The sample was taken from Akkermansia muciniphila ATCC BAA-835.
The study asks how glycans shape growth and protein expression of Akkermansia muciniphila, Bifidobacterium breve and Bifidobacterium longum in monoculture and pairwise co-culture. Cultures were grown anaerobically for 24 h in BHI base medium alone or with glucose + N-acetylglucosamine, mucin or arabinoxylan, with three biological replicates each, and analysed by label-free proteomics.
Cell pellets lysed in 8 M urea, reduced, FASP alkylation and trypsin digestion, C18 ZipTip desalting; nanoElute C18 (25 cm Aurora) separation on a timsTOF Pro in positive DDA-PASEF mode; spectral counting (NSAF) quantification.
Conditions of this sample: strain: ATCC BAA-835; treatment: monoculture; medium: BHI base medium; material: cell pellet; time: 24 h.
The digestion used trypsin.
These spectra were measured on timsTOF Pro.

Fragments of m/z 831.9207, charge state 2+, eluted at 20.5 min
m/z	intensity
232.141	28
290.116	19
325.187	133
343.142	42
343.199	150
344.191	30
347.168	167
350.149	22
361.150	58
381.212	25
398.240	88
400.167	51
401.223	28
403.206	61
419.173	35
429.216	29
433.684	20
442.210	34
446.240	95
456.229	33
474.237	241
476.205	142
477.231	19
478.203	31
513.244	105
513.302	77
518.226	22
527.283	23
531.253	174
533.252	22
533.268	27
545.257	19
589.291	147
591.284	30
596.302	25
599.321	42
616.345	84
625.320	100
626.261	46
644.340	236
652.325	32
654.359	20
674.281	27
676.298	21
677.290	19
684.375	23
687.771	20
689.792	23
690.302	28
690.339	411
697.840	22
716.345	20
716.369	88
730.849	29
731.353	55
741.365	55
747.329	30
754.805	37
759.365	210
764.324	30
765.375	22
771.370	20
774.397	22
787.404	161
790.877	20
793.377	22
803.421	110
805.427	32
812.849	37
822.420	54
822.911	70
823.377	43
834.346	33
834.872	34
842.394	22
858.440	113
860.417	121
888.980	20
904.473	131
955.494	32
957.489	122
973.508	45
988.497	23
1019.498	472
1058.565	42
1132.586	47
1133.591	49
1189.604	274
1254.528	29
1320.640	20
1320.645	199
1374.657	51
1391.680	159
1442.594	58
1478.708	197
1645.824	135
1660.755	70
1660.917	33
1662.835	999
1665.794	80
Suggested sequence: ALSAMGIDTLTLEN(deam)GR (firm)
PTMs: deamidation on N14
Molecular formula: C69H119N19O26S
Calculated mass: 1661.8294 Da
Intensity explained: 69%
Cleavages seen: 13 of 15
Organism: Akkermansia muciniphila
Peak labels: 232.141 [y2] | 290.116 [internal-SAM] | 325.187 [b4-H2O] | 343.199 [b4] | 347.168 [y3] | 446.240 [a5] | 456.229 [b5-H2O] | 474.237 [b5] | 476.205 [y4] | 513.244 [b6-H2O] | 531.253 [b6] | 589.291 [y5] | 616.345 [a7] | 644.340 [b7] | 652.325 [y12-NH3++] | 690.339 [y6] | 730.849 [y14-H2O++] | 731.353 [y14-NH3++] | 741.365 [b8-H2O] | 759.365 [b8] | 787.404 [y15-H2O++] | 803.421 [y7] | 822.911 [p-H2O++] | 842.394 [b9-H2O] | 860.417 [b9] | 904.473 [y8] | 955.494 [b10-H2O] | 973.508 [b10] | 1019.498 [y9] | 1132.586 [y10] | 1133.591 [y10 isotope] | 1189.604 [y11] | 1320.645 [y12] | 1374.657 [y13-NH3] | 1391.680 [y13] | 1478.708 [y14] | 1662.835 [p]